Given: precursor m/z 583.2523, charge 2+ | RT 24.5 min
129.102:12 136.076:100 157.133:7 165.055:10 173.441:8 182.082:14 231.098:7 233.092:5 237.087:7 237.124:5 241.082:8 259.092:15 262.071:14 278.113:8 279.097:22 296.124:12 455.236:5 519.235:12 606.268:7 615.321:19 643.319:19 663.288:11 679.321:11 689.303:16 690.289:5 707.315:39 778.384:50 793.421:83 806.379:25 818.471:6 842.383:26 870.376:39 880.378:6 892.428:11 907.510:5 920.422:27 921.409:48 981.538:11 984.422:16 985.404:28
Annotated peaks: 182.082: y1 +Y, 296.124: y2 +N, 519.235: b4, 606.268: b5 +S, 707.315: b6 +T, 870.376: b7 +Y, 984.422: b8 +N, 278.113: y2-18, 279.097: y2-17, 455.236: b4-64, 643.319: b6-64, 689.303: b6-18, 690.289: b6-17, 806.379: b7-64, 920.422: b8-64, 679.321: a6, 842.383: a7, 136.076: immonium Y
Best match: SRM(ox)QSTYNY [confident, 99%]
Modified residues: oxidation on M3
Molecular formula: C48H72N14O18S
Calculated mass: 1164.4870 Da
Share of listed intensity explained: 52%
Bonds covered: 5 of 8
Protein match: Double-stranded RNA-binding protein Staufen homolog 1 (STAU1, O95793)
Position in protein: 97-105
Neutral mass: 1164.490 Da
Order not fixed by the main ion series: S1-Q4

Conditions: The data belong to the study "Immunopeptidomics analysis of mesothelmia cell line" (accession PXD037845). Organism of origin: Homo sapiens. Note that the peptides were measured with no protease digestion. Spectra were acquired on Orbitrap Fusion.